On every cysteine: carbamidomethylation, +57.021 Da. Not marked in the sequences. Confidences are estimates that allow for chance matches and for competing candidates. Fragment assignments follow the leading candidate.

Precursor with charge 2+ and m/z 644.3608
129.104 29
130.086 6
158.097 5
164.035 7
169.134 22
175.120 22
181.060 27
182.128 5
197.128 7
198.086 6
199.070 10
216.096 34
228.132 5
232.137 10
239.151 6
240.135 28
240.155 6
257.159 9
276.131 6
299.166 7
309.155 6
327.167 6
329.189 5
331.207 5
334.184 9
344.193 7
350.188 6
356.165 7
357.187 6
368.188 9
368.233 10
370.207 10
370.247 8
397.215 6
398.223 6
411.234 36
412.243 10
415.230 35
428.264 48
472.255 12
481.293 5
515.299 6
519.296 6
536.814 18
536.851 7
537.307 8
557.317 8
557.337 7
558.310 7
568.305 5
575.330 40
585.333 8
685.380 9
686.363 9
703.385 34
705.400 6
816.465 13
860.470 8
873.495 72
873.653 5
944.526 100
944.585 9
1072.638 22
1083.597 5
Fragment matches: PV-CO internal at 169.134, y1 at 175.120, PV internal at 197.128, b2-H2O at 198.086, b2-NH3 at 199.070, b2 at 216.096, y2 at 232.137, QK internal at 257.159, b3-NH3 at 327.167, y3 at 331.207, b3 at 344.193, AGLQ internal at 370.207, KAGL internal at 370.247, b4-H2O at 397.215, y4-NH3 at 411.234, b4 at 415.230, y4 at 428.264, b5 at 472.255, y10 2+ at 536.814, b11 2+ at 557.317, a6 at 557.337, y5-NH3 at 558.310, b6-NH3 at 568.305, y5 at 575.330, b6 at 585.333, y6-NH3 at 686.363, y6 at 703.385, y7 at 816.465, b8 at 860.470, y8 at 873.495, y9 at 944.526, y10 at 1072.638
Top candidate: SQKAGLQFPVGR
How sure: very high
Formula: C57H94N18O16; Calculated monoisotopic mass: 1286.7095 Da; Precursor mass error: -1.9 ppm; Matched intensity: 70%; Bonds covered: 10 of 11; Protein's organism: Chlamydomonas reinhardtii; Precursor neutral mass: 1286.707 Da

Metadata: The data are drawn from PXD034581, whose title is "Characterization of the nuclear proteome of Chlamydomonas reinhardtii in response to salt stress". Material from Chlamydomonas reinhardtii was analysed. The study examines how the green alga Chlamydomonas reinhardtii adapts to moderate salt stress, which raises neutral lipid content without slowing growth. Exponential-phase cultures were given 0.1 M NaCl or plain TAP medium for 24 hours, and the nuclear proteome was compared in three biological replicates per condition. Nuclei isolated and nuclear proteins extracted (CelLytic PN kit); DTT reduction, iodoacetamide alkylation, trypsin digestion, C18 STAGE-tip desalting; nanoLC (Acquity, BEH130 C18, 85 min gradient) with CaptiveSpray on a Q-TOF maXis 3G, LC-MS/MS. Sample conditions: strain: CC-503 cw92 mt+; material: cells; extract: nuclear proteins; medium: TAP medium; time: 24 h. Peptides were generated by digestion with trypsin. Instrument: maXis.